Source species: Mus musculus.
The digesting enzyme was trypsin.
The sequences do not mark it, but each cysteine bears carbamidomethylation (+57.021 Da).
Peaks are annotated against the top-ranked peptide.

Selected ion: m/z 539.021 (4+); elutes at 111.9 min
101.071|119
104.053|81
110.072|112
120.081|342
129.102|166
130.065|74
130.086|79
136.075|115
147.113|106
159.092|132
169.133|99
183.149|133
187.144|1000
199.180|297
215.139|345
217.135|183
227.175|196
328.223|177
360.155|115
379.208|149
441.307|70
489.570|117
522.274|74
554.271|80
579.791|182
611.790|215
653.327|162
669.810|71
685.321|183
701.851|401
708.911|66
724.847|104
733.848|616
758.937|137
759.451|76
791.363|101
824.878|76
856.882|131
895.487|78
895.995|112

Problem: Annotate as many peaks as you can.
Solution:
  104.053 immonium M
  120.081 immonium F
  129.102 y1-H2O
  130.086 y1-NH3
  147.113 y1
  187.144 a2
  199.180 II-CO internal
  215.139 b2
  227.175 II internal
  328.223 b3
  360.155 DPF internal
  441.307 b4
  489.570 y12³⁺
  522.274 y9-CH4SO²⁺
  554.271 y9²⁺
  579.791 y10-CH4SO²⁺
  611.790 y10²⁺
  653.327 y11-CH4SO²⁺
  685.321 y11²⁺
  701.851 y12-CH4SO²⁺
  724.847 y12-H2O²⁺
  733.848 y12²⁺
  791.363 y13²⁺
  856.882 y14²⁺

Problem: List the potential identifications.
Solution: TIILMDPFDDDLM(+15.99)KRGEK, 0.99

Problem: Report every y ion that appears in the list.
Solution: y1, y9, y10, y11, y12, y13 and y14.

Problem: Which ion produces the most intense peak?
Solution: The peak at m/z 187.144 is a2: the first 2 residues (TI), charge 1+, minus CO.

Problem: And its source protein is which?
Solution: Long-chain-fatty-acid--CoA ligase 5 (Acsl5, Q8JZR0), residues 208 to 225.

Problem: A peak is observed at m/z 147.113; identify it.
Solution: m/z 147.113: y1, the last residue (K), charge 1+.